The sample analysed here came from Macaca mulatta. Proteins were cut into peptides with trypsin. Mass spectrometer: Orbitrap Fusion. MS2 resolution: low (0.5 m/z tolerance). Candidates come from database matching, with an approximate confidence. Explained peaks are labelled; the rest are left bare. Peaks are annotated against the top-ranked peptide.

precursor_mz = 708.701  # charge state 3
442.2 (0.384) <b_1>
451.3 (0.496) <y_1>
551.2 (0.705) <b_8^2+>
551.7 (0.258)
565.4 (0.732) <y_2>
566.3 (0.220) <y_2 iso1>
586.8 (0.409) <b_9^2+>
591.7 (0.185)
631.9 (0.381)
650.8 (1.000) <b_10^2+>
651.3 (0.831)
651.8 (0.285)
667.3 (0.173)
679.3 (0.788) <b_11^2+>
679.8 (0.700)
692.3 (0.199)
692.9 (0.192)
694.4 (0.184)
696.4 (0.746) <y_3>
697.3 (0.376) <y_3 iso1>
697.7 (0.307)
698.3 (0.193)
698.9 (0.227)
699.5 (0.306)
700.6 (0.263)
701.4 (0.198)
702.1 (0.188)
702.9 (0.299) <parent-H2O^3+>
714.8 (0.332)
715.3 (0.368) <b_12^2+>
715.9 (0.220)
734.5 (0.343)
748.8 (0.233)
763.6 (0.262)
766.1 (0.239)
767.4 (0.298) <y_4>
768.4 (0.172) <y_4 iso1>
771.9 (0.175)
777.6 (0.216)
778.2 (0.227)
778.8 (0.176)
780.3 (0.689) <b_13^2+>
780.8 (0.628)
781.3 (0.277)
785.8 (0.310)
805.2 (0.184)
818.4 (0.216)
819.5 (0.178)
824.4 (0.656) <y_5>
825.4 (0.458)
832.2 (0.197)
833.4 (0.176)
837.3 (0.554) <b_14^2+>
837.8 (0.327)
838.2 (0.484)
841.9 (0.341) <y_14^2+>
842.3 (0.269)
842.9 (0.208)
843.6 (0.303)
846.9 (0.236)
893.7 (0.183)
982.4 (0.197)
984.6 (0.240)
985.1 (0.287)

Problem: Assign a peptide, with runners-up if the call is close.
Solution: [+304.2071]-HPGDFGADAQGAMNK[+304.2071] 99%

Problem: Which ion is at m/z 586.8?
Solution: Peak m/z 586.8 -> b_9^2+: the first 9 residues (HPGDFGADA), charge 2+.

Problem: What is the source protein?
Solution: Myoglobin (MB, F7ARV1), residues 120 to 134; number of other genes with the same peptide: 1.

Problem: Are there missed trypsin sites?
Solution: No, none.